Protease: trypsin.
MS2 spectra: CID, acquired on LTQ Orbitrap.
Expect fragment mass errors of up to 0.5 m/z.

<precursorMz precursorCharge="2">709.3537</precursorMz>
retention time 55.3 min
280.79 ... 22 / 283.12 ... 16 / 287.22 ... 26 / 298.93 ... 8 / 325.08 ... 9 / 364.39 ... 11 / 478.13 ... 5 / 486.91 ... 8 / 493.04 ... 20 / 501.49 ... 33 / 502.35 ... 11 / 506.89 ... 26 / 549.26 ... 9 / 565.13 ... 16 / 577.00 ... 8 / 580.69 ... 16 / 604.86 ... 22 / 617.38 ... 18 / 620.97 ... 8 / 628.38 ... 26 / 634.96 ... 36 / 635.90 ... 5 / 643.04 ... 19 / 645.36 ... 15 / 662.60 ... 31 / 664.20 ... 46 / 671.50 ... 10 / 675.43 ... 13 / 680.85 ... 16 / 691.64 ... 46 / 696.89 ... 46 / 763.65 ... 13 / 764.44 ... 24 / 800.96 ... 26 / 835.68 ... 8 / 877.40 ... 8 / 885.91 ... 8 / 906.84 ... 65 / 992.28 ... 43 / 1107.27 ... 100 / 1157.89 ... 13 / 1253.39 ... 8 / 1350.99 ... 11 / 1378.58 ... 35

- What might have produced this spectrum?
  - FYDDIFDELLK (high)

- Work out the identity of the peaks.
  617.38 y5, 764.44 y6, 877.40 y7, 992.28 y8, 1107.27 y9, 800.96 b6, 283.12 a2, 1253.39 b10-H2O or y10-NH3